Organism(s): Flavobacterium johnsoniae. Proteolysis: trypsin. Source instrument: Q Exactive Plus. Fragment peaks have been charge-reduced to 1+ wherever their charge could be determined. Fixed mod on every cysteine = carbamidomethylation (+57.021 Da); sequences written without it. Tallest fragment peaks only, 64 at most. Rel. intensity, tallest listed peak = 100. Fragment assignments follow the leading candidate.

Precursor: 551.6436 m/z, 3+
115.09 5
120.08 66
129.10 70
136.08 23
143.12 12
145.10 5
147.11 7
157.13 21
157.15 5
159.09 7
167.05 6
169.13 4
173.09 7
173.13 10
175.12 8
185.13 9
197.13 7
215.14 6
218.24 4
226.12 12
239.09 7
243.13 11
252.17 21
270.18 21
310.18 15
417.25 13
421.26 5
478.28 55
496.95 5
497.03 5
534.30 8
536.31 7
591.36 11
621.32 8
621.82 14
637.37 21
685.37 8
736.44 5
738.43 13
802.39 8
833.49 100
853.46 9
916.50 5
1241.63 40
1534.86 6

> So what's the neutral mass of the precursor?
Neutral mass: 1651.909 Da; formula: (m/z − 1.00728) × 3.

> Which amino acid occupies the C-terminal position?
Arginine (R).

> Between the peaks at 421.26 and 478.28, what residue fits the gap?
Gap: 57.02 | Match: glycine (G) | Residue mass: 57.02

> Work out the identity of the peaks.
175.12 [y1 +R], 421.26 [y3 +VF], 478.28 [y4 +G], 591.36 [y5 +I], 738.43 [y6 +F], 853.46 [y7 +D], 1241.63 [y10 +PQY], 621.32 [y10++], 685.37 [y11++ +K], 185.13 [b2 +IA], 157.13 [a2], 270.18 [IGV internal], 417.25 [FIGV internal], 120.08 [imm(F)], 136.08 [imm(Y)]

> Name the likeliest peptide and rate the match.
IAVKPQYDFIGVFR
Match confidence: 0.99

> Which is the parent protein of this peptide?
KWG Leptospira repeat protein (Fjoh_4415, A5FBK0), residues 44 to 57.

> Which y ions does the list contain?
y1, y3, y4, y5, y6, y7, y10 and y11.